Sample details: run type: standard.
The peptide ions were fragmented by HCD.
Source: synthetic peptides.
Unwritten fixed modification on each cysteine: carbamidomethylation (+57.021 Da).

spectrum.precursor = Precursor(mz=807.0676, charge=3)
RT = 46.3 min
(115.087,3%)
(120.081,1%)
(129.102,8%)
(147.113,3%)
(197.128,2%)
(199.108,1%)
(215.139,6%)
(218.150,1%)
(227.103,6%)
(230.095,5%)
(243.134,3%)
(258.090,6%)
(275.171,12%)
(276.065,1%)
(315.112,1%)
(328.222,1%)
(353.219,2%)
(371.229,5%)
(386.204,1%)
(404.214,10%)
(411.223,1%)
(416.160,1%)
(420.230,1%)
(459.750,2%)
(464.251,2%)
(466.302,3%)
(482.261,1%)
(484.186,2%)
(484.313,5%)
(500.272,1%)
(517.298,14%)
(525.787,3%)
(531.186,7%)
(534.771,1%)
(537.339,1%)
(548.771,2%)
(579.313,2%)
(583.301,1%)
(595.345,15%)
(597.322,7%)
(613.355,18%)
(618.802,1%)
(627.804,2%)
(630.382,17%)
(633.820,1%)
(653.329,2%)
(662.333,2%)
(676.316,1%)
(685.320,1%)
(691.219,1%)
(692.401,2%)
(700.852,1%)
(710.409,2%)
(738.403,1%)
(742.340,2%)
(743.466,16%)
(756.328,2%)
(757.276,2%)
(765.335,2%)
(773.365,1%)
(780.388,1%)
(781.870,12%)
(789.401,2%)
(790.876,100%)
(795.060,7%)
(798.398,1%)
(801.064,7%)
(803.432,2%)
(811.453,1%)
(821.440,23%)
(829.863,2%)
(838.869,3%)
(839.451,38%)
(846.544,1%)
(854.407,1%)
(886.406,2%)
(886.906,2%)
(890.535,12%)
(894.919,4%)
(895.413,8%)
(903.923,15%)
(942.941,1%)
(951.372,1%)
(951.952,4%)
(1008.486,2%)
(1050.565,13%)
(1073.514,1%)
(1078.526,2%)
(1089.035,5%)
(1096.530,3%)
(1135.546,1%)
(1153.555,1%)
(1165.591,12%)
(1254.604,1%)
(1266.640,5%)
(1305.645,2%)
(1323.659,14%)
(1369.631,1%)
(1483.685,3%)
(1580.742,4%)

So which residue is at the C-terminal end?
Lysine, i.e. K.

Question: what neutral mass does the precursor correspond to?
From (m/z − 1.00728) × 3 we get 2418.181 Da.

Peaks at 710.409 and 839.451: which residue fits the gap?
The gap equals 129.042 and corresponds to glutamate (E), which has a residue mass of 129.043.

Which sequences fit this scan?
EIKIEPEPCGTDCFLLLEGAK (confidence 99%)

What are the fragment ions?
147.113 y1 +K, 218.150 y2 +A, 275.171 y3 +G, 404.214 y4 +E, 517.298 y5 +L, 630.382 y6 +L, 743.466 y7 +L, 890.535 y8 +F, 1050.565 y9 +C, 525.787 y9^2, 1165.591 y10 +D, 583.301 y10^2, 1266.640 y11 +T, 633.820 y11^2, 1323.659 y12 +G, 662.333 y12^2, 1483.685 y13 +C, 1580.742 y14 +P, 790.876 y14^2, 903.923 y16^2 +PE, 1089.035 y19^2 +KIE, 243.134 b2 +EI, 371.229 b3 +K, 484.313 b4 +I, 613.355 b5 +E, 710.409 b6 +P, 839.451 b7 +E, 420.230 b7^2, 1096.530 b9 +PC, 548.771 b9^2, 1153.555 b10 +G, 1254.604 b11 +T, 627.804 b11^2, 1369.631 b12 +D, 685.320 b12^2, 765.335 b13^2 +C, 838.869 b14^2 +F, 895.413 b15^2 +L, 951.952 b16^2 +L, 1008.486 b17^2 +L, 129.102 y1-18, 386.204 y4-18, 500.272 y5-17, 1305.645 y12-18, 653.329 y12-18^2, 781.870 y14-18^2, 894.919 y16-18^2, 353.219 b3-18, 466.302 b4-18, 595.345 b5-18, 692.401 b6-18, 821.440 b7-18, 411.223 b7-18^2, 459.750 b8-18^2, 1078.526 b9-18, 1135.546 b10-18, 618.802 b11-18^2, 676.316 b12-18^2, 756.328 b13-18^2, 829.863 b14-18^2, 886.406 b15-18^2, 942.941 b16-18^2, 215.139 a2, 811.453 a7, 801.064 precursor-18^3, 199.108 int EP-28, 227.103 int EP, 230.095 int PC-28, 258.090 int PC, 276.065 int DC, 315.112 int PCG, 416.160 int PCGT, 484.186 int PEPC, 531.186 int PCGTD, 691.219 int PCGTDC, 120.081 imm(F), 886.906 b15-18^2 isotope

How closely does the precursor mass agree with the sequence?
From the calculated m/z, 807.0676, an error of 0.0 ppm follows.

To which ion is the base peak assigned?
The ion at m/z 790.876 is y14^2, corresponding to the last 14 residues (PCGTDCFLLLEGAK), charge 2+.

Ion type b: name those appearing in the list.
b2, b3, b4, b5, b6, b7, b9, b10, b11, b12, b13, b14, b15, b16 and b17.